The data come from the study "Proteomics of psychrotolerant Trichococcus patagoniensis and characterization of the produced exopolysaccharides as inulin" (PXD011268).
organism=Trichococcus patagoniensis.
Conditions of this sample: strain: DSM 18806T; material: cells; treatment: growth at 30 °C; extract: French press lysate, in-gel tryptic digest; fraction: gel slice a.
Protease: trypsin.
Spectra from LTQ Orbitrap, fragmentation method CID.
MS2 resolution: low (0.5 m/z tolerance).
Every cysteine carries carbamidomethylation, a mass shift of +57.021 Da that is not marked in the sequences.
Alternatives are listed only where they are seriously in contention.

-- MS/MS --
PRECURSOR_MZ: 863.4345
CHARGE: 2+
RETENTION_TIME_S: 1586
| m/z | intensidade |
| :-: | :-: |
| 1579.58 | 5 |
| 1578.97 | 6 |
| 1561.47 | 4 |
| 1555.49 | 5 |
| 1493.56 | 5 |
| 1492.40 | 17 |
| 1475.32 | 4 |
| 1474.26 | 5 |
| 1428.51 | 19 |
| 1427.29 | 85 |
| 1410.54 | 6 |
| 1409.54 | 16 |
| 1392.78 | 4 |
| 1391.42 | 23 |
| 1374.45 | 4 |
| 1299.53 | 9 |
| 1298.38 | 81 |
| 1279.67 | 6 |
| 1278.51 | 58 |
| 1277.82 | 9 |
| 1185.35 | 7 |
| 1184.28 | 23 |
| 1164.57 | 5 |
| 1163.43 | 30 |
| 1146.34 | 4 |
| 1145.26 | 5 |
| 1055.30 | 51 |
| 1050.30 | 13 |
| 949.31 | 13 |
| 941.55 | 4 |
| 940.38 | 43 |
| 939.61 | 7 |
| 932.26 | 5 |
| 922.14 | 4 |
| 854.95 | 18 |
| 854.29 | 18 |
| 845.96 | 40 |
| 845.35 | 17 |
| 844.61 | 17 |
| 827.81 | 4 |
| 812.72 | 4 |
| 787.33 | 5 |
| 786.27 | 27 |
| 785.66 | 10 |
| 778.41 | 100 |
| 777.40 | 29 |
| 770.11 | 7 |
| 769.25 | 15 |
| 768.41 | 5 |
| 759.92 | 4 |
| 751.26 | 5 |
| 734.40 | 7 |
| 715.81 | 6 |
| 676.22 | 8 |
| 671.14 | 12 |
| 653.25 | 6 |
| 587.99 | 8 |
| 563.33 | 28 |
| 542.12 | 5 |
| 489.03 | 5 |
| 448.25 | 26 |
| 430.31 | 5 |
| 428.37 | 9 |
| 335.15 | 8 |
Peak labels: [(778.41, "y13^2"), (1427.29, "y12"), (1298.38, "y11"), (1278.51, "b11"), (1055.30, "y9"), (940.38, "y8"), (1163.43, "b10"), (777.40, "y7"), (563.33, "y5"), (786.27, "b7"), (448.25, "y4"), (1391.42, "b12"), (1184.28, "y10"), (854.29, "parent-H2O^2"), (1492.40, "b13"), (1409.54, "y12-H2O"), (769.25, "b7-NH3 or y13-H2O^2"), (949.31, "b8"), (1050.30, "b9"), (671.14, "b6"), (1299.53, "y11 isotope"), (428.37, "b4"), (335.15, "y3"), (676.22, "y6"), (1185.35, "y10 isotope"), (653.25, "b6-H2O"), (1279.67, "b11 isotope"), (1579.58, "b14"), (1164.57, "b10 isotope"), (1555.49, "y13"), (932.26, "b8-NH3"), (1493.56, "b13 isotope"), (1145.26, "b10-H2O"), (787.33, "b7 isotope"), (542.12, "b5"), (1374.45, "b12-NH3"), (1561.47, "b14-H2O"), (941.55, "y8 isotope")]
Assignment: GLKENEDYTIDLTSK
Match confidence: 99%
Modified residues: none
Calculated monoisotopic mass: 1724.8469 Da
Matched intensity: 78%
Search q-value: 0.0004
Measured neutral mass: 1724.854 Da
Order not shown by the fragments: G1-L2